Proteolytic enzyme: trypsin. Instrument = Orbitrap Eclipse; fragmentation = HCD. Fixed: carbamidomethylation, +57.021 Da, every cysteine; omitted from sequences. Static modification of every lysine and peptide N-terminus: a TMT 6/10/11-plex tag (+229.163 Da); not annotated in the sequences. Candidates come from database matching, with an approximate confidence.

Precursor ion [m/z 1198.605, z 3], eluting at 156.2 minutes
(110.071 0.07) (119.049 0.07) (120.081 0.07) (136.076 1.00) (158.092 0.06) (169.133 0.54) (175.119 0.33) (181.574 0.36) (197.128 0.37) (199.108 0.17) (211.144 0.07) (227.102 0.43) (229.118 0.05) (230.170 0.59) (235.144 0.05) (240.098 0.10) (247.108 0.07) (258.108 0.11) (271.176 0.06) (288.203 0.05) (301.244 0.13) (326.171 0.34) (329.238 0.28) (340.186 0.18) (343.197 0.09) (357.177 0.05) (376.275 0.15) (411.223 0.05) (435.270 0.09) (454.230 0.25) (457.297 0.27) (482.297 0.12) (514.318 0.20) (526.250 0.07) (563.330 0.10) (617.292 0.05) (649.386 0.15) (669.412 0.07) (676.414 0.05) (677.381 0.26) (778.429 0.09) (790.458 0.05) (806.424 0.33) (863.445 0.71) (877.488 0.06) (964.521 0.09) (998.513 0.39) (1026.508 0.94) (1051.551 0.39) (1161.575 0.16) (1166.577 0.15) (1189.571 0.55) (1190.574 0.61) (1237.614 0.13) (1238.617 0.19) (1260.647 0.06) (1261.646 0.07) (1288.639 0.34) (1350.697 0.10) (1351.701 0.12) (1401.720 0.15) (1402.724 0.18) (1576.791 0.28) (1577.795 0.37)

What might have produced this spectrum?
* VQGYEGYYVLPVEQYPELADSSSNIQFLR - very strong

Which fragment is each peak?
y(1) 175.119, y(2) 288.203, y(3) 435.270, y(4) 563.330, y(5) 676.414, y(6) 790.458, y(7) 877.488, y(8) 964.521, y(9) 1051.551, y(10) 1166.577, y(11) 1237.614, y(12) 1350.697, y(14) 1576.791, b(1) 329.238, b(2) 457.297, b(3) 514.318, b(4) 677.381, b(5) 806.424, b(6) 863.445, b(7) 1026.508, b(8) 1189.571, b(9) 1288.639, b(10) 1401.720, y(1)-NH3 158.092, y(2)-NH3 271.176, a(1) 301.244, a(4) 649.386, a(5) 778.429, a(7) 998.513, a(8) 1161.575, a(9) 1260.647, internal PV-CO 169.133, internal PV 197.128, internal PE-CO 199.108, internal LP 211.144, internal PE 227.102, internal VE 229.118, internal EQ-H2O 240.098, internal EQ 258.108, internal PVE 326.171, internal PEL 340.186, internal VEQ 357.177, internal PELA 411.223, internal PVEQ 454.230, internal PELAD 526.250, internal PVEQY 617.292, imm F 120.081, imm Y 136.076, cleaved tag 230.170, b(8) 13C 1190.574, y(11) 13C 1238.617, a(9) 13C 1261.646, y(12) 13C 1351.701, b(10) 13C 1402.724, y(14) 13C 1577.795